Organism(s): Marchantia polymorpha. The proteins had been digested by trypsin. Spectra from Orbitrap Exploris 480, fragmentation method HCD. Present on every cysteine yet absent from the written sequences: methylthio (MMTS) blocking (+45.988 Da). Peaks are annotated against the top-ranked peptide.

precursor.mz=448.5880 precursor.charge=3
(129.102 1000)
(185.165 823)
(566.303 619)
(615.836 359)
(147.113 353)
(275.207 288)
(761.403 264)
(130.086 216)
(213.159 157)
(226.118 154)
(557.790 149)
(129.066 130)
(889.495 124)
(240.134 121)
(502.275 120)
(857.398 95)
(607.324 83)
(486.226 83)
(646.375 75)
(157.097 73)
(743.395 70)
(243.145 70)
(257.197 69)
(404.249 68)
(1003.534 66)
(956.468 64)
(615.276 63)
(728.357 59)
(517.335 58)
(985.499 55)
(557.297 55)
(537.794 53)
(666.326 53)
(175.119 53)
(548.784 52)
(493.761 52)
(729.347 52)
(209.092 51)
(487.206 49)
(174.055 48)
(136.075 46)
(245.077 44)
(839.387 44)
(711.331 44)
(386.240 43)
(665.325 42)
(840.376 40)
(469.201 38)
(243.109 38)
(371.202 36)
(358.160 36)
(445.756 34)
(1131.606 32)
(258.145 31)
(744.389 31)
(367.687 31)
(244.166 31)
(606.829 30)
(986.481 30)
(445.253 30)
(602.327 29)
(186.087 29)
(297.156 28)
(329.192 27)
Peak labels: y1 (147.113); y2 (275.207); y3 (404.249); y4 (517.335); y5 (646.375); y6 (761.403); y7 (889.495); y7²⁺ (445.253); y8 (1003.534); y8²⁺ (502.275); y9²⁺ (537.794); y10 (1131.606); y10²⁺ (566.303); y11²⁺ (615.836); b2 (213.159); y1-H2O (129.102); y1-NH3 (130.086); y2-H2O (257.197); y3-H2O (386.240); y6-H2O (743.395); y8-NH3²⁺ (493.761); y10-H2O²⁺ (557.297); y10-NH3²⁺ (557.790); y11-H2O²⁺ (606.829); y11-NH3²⁺ (607.324); a2 (185.165); internal GA (129.066); internal VG (157.097); internal AN (186.087); internal EK-H2O (240.134); internal GAN (243.109); internal NK (243.145); internal DE (245.077); internal EK (258.145); internal DEL (358.160); internal GANK (371.202); internal DELE (487.206)
Peptide matches:
  IVGANKDELEKK (99%)
Calculated mass: 1342.7456 Da
Precursor error: -2.6 ppm
Bond coverage: 11 of 11
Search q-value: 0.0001
Stretches of unproven order: none